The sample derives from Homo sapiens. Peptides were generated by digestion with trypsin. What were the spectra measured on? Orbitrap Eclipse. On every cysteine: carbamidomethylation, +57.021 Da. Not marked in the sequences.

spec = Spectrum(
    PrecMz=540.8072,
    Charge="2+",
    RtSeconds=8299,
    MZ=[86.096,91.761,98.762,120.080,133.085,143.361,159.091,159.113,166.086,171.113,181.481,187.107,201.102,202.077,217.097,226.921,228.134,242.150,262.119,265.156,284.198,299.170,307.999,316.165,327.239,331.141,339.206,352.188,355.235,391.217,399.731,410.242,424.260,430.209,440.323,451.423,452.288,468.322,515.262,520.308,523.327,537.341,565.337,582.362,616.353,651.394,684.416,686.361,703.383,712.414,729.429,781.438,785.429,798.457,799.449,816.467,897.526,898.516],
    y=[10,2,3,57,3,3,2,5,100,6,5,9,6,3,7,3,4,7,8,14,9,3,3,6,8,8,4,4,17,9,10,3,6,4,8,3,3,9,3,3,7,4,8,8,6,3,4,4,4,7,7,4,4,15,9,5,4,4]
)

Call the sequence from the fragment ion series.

The neutral mass is 1079.600 Da for the 2+ precursor at m/z 540.8072.

y ions, from the C-terminus, starting at water plus a proton (19.018):
y1 166.086: +147.068 = F
y2 265.156: +99.070 = V
y3 352.188: +87.032 = S
MH+ minus the last y ion: 728.42 = a gap that this step does not resolve

b ladder (N-terminus first), start = proton (1.007):
b2 171.113: +170.106 = perhaps A + V, or G + L/I (order unknown)
b3 284.198: +113.085 = L/I
b4 355.235: +71.037 = A
b5 468.322: +113.087 = L/I
b6 582.362: +114.040 = N
b7 729.429: +147.067 = F
b8 816.467: +87.038 = S
Gap from the last b ion to MH+ - H2O: 246.13 = perhaps F + V (order unknown)

Reading, N- to C-terminus: [170.106 Da]LALNFSVF (unresolved stretches are given as masses). I and L are not distinguished.

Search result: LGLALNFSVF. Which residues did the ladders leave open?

LG weighs 170.106, for the gap of 170.106.
Its calculated mass is 1079.602 Da, and the precursor gives 1079.600.

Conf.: firm, 99%
Fragment ions: L/I immonium 86.096, F immonium 120.080, internal-SV-CO 159.113, y1 166.086, b2 171.113, internal-SV 187.107, internal-LN 228.134, internal-GLA 242.150, internal-NF 262.119, y2 265.156, b3 284.198, internal-ALN 299.170, a4 327.239, y3 352.188, b4 355.235, a5 440.323, b5 468.322, b6-NH3 565.337, b6 582.362, b7-NH3 712.414, b7 729.429, b8-H2O 798.457, b8-NH3 799.449, b8 816.467, b9-H2O 897.526, b9-NH3 898.516